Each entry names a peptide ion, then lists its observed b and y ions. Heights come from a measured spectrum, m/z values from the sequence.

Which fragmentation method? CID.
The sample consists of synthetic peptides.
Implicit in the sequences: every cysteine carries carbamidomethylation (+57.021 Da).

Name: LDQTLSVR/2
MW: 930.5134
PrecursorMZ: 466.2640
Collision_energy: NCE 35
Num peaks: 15
175.119 19 y1
229.118 42 b2
274.187 28 y2
352.208 65 y6 2+
357.177 33 b3
361.219 100 y3
409.722 2 y7 2+
458.225 33 b4
474.303 56 y4
571.309 40 b5
575.351 77 y5
658.341 12 b6
703.410 77 y6
757.409 5 b7
818.437 19 y7

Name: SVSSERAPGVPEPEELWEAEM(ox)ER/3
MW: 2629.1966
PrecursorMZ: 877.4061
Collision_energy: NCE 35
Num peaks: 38
304.162 3 y2
451.197 7 y3
483.703 3 y7 2+
485.751 3 b10 2+
534.278 2 b11 2+
580.240 8 y4
598.799 5 b12 2+
646.315 3 b6
647.325 2 b13 2+
651.277 15 y5
669.288 2 y10 2+
711.847 3 b14 2+
717.353 37 b7
776.368 10 b15 2+
780.319 17 y6
782.335 5 y12 2+
814.405 5 b8
830.862 100 y13 2+
832.910 32 b16 2+
908.907 3 y15 2+
925.950 24 b17 2+
957.433 20 y16 2+
966.399 27 y7
970.495 66 b10
990.471 15 b18 2+
992.951 3 y17 2+
1025.990 14 b19 2+
1071.002 3 y18 2+
1079.483 10 y8
1090.511 8 b20 2+
1135.523 3 y19 2+
1164.028 7 b21 2+
1196.591 20 b12
1208.525 3 y9
1222.555 10 y21 2+
1228.550 14 b22 2+
1434.621 7 y11
1660.716 3 y13

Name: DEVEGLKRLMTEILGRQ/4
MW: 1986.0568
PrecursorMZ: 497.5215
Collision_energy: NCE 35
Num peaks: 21
180.603 3 y3 2+
245.077 7 b2
293.687 4 y5 2+
360.199 66 y3
464.248 1 b8 2+
467.906 12 b12 3+
473.283 43 y4
474.253 10 y8 2+
486.626 1 y12 3+
505.601 4 b13 3+
530.209 1 b5
543.296 9 b14 3+
548.647 5 y14 3+
581.670 55 y15 3+
586.367 5 y5
614.336 3 b16 3+
624.684 6 y16 3+
643.293 1 b6
701.356 82 b12 2+
757.945 100 y13 2+
814.440 1 b14 2+